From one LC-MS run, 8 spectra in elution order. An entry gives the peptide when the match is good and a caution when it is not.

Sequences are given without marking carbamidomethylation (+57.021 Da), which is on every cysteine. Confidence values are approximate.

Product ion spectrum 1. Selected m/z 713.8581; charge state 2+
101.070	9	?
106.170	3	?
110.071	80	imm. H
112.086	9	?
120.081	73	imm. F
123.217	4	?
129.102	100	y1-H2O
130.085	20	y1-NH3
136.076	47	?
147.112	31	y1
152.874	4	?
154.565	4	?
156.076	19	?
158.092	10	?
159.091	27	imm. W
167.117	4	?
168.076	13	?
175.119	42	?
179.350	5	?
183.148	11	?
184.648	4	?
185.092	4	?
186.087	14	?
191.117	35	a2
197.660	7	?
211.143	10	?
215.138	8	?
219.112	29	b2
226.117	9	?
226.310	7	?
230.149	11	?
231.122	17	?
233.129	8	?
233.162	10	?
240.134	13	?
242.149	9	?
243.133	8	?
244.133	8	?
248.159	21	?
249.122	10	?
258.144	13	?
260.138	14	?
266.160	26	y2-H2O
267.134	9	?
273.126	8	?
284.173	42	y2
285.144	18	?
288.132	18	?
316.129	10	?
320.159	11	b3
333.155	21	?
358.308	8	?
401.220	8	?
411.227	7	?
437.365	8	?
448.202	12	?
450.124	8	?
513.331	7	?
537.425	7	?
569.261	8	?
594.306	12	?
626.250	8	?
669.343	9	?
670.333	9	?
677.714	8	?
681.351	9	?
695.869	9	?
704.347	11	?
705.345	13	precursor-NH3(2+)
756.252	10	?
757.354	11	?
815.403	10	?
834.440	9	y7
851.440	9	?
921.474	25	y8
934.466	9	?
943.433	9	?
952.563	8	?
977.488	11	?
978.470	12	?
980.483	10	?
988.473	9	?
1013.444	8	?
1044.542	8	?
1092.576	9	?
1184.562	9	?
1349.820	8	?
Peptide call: AFTWSSSFTKHK
Estimated probability: 99%
Chemical formula: C67H95N17O18 | Calculated mass: 1425.7041 Da | Precursor neutral mass: 1425.702 Da

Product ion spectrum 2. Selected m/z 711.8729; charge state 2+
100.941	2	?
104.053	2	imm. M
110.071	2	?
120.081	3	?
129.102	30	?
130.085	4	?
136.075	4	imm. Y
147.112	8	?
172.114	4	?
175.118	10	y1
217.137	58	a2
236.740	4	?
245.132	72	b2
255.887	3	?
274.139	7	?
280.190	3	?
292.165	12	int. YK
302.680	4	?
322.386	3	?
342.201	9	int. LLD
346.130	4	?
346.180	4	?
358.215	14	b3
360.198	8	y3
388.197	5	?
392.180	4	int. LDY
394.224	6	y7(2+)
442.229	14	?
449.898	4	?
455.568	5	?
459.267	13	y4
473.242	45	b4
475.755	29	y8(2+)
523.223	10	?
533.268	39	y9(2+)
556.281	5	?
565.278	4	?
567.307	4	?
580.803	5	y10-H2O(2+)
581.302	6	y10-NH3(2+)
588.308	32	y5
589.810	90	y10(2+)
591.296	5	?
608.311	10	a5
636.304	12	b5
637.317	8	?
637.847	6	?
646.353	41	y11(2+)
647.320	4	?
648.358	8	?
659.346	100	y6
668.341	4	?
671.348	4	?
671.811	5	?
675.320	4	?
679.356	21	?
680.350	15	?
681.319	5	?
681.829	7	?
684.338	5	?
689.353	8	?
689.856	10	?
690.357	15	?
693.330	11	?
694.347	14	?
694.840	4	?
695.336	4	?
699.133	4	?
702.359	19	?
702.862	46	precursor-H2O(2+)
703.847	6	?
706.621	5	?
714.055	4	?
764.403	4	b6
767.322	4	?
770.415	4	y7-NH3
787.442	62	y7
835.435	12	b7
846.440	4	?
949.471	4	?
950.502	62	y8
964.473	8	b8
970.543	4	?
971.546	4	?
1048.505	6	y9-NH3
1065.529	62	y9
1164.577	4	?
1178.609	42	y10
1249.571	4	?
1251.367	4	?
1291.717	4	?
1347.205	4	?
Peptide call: MLLDYKAEVNAR
Estimated probability: 99%
Chemical formula: C62H103N17O19S | Calculated mass: 1421.7337 Da | Precursor neutral mass: 1421.731 Da

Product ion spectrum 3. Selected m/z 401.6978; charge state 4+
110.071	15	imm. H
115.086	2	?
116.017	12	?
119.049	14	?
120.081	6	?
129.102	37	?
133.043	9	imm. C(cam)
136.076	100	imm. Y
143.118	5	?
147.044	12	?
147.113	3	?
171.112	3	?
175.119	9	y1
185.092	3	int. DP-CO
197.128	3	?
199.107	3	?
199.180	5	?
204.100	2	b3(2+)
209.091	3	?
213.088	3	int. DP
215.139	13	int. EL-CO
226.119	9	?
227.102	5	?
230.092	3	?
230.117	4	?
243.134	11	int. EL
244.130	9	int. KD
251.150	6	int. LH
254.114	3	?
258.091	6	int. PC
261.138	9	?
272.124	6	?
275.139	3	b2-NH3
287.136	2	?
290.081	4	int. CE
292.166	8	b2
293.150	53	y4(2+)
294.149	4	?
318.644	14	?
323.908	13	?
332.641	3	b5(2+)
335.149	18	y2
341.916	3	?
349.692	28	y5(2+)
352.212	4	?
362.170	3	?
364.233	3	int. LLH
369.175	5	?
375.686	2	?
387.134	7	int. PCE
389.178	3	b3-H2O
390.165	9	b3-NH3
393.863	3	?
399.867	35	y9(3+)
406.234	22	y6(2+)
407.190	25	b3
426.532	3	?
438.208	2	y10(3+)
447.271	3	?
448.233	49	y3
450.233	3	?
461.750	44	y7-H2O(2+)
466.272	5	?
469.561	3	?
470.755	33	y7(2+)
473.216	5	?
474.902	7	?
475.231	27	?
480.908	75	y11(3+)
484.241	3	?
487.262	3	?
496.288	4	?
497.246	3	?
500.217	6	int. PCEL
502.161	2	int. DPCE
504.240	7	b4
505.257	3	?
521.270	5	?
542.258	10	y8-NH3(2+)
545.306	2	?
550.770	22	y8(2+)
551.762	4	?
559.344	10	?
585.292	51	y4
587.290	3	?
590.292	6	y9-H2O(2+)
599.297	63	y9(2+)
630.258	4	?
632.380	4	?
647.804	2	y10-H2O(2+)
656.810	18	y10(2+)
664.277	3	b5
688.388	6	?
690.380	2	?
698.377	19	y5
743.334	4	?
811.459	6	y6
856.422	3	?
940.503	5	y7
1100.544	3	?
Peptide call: YKDPCELLHLCR
Estimated probability: 99%
Chemical formula: C69H110N20O20S2 | Calculated mass: 1602.7647 Da | Precursor neutral mass: 1602.762 Da

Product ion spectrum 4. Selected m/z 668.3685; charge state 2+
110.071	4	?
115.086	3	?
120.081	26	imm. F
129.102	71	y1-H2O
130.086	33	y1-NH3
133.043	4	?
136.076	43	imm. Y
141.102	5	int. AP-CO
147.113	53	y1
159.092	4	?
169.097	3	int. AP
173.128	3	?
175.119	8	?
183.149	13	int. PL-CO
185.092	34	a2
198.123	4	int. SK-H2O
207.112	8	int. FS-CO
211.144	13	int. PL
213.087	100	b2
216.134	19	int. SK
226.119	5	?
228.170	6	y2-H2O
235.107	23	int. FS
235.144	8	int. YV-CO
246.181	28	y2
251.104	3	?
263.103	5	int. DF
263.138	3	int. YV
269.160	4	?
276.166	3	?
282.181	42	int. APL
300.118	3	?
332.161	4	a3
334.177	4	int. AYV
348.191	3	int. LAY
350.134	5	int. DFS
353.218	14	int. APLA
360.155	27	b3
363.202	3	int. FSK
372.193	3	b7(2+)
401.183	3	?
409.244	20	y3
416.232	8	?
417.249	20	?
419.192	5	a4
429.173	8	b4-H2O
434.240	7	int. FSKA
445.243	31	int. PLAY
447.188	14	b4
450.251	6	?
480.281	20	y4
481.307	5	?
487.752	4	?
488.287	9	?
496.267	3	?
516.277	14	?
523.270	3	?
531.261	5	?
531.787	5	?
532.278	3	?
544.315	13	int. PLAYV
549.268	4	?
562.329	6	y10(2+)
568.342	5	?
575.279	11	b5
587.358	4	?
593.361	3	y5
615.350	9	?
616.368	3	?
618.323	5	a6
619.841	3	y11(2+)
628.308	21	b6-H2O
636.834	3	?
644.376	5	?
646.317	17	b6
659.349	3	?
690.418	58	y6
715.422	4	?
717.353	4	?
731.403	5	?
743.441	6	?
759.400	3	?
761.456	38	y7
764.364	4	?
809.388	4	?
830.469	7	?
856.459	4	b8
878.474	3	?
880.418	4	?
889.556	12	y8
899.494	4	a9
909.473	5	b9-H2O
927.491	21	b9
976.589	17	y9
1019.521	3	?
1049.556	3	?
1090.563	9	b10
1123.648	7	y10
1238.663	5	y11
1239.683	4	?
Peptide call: PDFSKAPLAYVK
Estimated probability: 99%
Chemical formula: C64H98N14O17 | Calculated mass: 1334.7234 Da | Precursor neutral mass: 1334.722 Da

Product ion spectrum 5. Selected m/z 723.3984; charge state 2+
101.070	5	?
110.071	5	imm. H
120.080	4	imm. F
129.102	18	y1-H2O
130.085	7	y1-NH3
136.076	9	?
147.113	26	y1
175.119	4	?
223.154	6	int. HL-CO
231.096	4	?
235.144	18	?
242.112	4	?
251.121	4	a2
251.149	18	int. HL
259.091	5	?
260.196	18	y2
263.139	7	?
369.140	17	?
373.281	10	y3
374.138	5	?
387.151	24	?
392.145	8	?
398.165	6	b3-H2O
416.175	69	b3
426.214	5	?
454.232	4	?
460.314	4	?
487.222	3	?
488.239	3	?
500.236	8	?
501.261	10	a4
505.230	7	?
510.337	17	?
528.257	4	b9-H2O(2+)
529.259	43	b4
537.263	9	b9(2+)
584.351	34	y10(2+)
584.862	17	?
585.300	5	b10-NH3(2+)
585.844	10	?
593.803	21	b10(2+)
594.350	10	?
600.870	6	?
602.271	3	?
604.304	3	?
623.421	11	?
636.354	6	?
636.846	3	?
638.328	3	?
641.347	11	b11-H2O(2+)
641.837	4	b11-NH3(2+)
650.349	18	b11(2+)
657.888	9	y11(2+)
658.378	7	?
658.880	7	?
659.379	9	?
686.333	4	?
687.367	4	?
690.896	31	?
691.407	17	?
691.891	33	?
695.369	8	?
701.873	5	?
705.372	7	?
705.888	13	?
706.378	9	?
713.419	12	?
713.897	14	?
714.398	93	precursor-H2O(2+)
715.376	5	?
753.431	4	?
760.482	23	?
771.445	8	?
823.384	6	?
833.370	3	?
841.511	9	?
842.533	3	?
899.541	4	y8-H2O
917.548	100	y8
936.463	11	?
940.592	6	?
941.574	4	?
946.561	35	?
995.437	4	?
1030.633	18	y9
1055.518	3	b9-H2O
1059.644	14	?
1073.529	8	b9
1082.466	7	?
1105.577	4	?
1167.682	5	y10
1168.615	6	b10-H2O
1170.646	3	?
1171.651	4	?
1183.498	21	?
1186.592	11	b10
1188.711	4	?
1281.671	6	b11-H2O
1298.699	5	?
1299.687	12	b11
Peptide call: MFHLPMSKTLIK
Estimated probability: 45%
Not ruled out: MFHLPMSKLTIK (confidence 25%)
The order of two neighbouring residues is in doubt.
Precursor neutral mass: 1444.782 Da

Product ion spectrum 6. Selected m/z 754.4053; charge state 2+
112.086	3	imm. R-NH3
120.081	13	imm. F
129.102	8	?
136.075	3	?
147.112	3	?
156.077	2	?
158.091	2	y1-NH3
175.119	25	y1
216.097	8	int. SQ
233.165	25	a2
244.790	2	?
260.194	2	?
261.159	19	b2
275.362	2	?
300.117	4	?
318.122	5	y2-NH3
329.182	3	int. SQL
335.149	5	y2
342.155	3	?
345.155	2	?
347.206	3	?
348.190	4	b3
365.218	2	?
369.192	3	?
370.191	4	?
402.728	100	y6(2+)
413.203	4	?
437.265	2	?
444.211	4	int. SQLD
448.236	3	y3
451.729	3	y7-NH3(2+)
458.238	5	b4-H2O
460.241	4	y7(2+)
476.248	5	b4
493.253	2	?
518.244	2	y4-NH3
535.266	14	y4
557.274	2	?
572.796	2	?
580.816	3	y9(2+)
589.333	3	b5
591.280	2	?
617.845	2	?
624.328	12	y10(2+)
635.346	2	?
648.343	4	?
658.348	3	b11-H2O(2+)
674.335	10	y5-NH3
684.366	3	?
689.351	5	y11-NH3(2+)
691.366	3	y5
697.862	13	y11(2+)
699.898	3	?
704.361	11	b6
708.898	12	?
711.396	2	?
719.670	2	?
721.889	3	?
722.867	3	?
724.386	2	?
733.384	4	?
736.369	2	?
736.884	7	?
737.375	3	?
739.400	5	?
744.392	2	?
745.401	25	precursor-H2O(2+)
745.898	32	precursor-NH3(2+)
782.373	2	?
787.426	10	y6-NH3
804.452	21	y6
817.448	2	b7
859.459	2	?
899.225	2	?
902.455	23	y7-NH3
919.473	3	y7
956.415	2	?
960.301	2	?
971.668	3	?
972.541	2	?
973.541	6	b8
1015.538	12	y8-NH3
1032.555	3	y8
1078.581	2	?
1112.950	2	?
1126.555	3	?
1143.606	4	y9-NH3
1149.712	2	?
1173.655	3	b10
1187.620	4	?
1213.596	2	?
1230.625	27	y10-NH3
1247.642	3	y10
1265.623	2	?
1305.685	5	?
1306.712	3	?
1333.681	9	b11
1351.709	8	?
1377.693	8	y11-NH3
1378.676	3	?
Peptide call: IFSQLDIRSLCR
Estimated probability: 99%
Chemical formula: C65H110N20O19S | Calculated mass: 1506.7977 Da | Precursor neutral mass: 1506.796 Da

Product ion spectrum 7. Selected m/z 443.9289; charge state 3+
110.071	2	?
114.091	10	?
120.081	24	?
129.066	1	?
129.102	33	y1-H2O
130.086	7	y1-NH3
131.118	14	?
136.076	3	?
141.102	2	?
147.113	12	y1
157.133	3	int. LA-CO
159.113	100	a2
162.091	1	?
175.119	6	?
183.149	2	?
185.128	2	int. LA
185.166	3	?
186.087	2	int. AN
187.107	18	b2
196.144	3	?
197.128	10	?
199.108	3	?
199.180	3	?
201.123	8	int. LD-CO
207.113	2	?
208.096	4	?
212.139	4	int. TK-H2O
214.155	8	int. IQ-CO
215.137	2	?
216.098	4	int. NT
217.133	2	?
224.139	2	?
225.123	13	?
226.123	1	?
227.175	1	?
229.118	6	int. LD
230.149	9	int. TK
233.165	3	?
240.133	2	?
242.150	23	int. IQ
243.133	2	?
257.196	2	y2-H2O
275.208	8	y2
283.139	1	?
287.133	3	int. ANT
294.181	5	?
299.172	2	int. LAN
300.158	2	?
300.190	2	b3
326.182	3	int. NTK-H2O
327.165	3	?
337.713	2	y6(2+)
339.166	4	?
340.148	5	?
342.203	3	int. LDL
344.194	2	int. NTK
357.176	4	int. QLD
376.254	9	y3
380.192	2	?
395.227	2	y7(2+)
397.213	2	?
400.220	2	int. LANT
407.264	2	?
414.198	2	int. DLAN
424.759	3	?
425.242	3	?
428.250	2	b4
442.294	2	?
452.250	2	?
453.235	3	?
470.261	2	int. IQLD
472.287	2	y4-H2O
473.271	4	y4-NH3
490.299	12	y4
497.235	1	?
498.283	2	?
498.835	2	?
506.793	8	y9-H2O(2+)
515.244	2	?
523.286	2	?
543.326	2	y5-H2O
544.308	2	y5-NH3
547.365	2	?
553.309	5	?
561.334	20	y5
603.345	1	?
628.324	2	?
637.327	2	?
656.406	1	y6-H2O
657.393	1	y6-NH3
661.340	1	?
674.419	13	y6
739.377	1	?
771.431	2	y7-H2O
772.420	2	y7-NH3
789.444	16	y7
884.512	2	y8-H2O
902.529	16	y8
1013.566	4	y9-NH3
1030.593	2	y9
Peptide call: SVIQLDLANTKK
Estimated probability: 99%
Chemical formula: C58H104N16O19 | Calculated mass: 1328.7664 Da | Precursor neutral mass: 1328.765 Da

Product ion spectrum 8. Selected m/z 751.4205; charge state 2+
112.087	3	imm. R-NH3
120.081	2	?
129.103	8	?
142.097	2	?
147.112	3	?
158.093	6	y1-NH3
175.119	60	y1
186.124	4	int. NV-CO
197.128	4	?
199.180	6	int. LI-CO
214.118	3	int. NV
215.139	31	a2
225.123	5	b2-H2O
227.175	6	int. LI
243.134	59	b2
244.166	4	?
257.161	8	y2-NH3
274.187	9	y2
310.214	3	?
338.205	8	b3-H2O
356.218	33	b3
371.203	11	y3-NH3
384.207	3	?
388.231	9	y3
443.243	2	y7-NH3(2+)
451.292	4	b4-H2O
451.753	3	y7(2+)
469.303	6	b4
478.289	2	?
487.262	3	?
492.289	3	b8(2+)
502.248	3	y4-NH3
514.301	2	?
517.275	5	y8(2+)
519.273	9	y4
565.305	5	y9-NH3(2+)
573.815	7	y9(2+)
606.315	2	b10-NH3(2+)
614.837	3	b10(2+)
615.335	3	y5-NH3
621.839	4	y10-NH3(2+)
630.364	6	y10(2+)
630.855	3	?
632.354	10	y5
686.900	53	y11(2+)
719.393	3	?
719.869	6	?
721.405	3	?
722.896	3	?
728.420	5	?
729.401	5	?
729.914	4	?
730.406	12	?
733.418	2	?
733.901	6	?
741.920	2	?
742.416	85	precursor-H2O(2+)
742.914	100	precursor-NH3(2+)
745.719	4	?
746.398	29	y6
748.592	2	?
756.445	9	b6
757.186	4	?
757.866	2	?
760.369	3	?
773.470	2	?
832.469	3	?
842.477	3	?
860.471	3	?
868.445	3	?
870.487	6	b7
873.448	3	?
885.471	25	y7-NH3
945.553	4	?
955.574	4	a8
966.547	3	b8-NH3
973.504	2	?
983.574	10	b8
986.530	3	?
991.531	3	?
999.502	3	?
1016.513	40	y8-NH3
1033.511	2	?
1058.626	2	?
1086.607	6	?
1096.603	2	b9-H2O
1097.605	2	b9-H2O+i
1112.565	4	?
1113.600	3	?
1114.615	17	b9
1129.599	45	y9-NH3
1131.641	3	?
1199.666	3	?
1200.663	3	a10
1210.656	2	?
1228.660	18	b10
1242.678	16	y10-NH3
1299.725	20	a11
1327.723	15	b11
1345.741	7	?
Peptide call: ELILMRNLMNVR
Estimated probability: 99%
Chemical formula: C64H116N20O17S2 | Calculated mass: 1500.8269 Da | Precursor neutral mass: 1500.826 Da

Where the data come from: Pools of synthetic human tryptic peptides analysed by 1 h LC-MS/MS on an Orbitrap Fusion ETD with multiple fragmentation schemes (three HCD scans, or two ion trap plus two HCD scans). Conditions of this sample: run type: standard. The fragmentation method was HCD. The sample consists of synthetic peptides.